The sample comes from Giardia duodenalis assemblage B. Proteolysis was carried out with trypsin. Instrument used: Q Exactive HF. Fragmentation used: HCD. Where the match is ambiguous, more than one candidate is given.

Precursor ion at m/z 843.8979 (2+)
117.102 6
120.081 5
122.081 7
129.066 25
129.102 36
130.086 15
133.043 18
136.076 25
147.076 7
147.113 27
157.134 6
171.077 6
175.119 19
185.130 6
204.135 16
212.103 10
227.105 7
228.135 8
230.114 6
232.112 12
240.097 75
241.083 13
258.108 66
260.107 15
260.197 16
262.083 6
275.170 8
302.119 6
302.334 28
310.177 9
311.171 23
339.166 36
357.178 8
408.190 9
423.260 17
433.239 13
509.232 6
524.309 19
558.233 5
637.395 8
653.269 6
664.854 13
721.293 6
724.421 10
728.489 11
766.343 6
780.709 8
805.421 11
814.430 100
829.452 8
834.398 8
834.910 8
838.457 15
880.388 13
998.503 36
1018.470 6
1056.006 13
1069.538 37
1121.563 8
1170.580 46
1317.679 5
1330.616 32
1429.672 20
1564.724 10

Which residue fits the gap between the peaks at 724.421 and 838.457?
Delta = 114.036; match: asparagine (N) (residue mass 114.043).

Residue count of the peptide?
14 residues in total.

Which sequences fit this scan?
{"EQVC(cam)TAC(cam)NSLTYLK": 0.99}

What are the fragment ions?
147.113 y1 +K | 260.197 y2 +L | 423.260 y3 +Y | 524.309 y4 +T | 637.395 y5 +L | 724.421 y6 +S | 838.457 y7 +N | 998.503 y8 +C(cam) | 1069.538 y9 +A | 1170.580 y10 +T | 1330.616 y11 +C(cam) | 1429.672 y12 +V | 258.108 b2 +EQ | 357.178 b3 +V | 129.102 y1-18 | 130.086 y1-17 | 240.097 b2-18 | 241.083 b2-17 | 339.166 b3-18 | 230.114 a2 | 228.135 QV internal | 232.112 VC(cam)-28 internal | 260.107 VC(cam) internal | 133.043 immonium C(cam) | 136.076 immonium Y

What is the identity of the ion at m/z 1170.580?
The signal at m/z 1170.580 corresponds to y10, namely the last 10 residues (TACNSLTYLK), charge 1+.

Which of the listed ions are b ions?
b2 and b3.